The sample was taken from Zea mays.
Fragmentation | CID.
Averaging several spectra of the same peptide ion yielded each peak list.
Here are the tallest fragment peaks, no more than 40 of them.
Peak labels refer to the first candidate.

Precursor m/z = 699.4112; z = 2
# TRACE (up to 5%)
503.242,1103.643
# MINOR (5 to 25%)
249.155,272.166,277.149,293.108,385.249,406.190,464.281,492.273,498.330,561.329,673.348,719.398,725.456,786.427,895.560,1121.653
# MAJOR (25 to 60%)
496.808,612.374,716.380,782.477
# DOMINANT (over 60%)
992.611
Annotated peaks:
y2 +PR	272.166
y3 +I	385.249
y4 +I	498.330
y5 +N	612.374
y6 +I	725.456
y7 +G	782.477
y8 +L	895.560
y9 +P	992.611
y9²⁺	496.808
y10 +E	1121.653
y10²⁺	561.329
b2 +IY	277.149
b3 +E	406.190
b4 +P	503.242
b6 +LG	673.348
b7 +I	786.427
y10-H2O	1103.643
a2	249.155
int. YE	293.108
Putative peptide: IYEPLGINIIPR (0.99)
Modified residues: none
Chemical formula: C66H108N16O17
Explained intensity: 91%
Bond coverage: 9 of 11